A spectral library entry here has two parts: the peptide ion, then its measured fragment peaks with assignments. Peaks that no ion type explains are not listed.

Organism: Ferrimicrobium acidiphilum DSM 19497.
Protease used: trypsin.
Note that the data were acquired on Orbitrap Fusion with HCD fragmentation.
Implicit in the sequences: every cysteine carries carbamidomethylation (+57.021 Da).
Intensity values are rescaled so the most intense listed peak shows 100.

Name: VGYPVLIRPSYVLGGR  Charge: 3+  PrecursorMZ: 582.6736
157.096 2 b(2)
169.133 4 int PV-CO
175.118 1 y(1)
197.128 4 int PV
320.160 3 b(3)
402.248 3 y(4)
476.289 30 y(13)³⁺
530.644 5 y(14)³⁺
559.328 7 y(10)²⁺
615.869 26 y(11)²⁺
665.404 20 y(12)²⁺
713.930 100 y(13)²⁺
795.461 10 y(14)²⁺
823.972 35 y(15)²⁺
830.458 6 y(8)-H2O
Assignment confidence: firm, 99%

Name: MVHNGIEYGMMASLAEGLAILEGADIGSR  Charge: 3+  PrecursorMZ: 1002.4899
319.174 18 y(3)
432.256 24 y(4)
675.343 99 y(7)
781.366 14 b(7)
803.367 20 b(15)²⁺
804.388 81 y(8)
896.400 29 b(17)²⁺
917.471 100 y(9)
952.957 12 b(18)²⁺
979.458 15 b(19)-H2O²⁺
988.469 14 b(19)²⁺
1030.555 85 y(10)
1101.584 54 y(11)
1263.555 22 b(11)
1271.699 30 y(13)
1400.720 15 y(14)
1471.764 16 y(15)
Assignment confidence: firm, 99%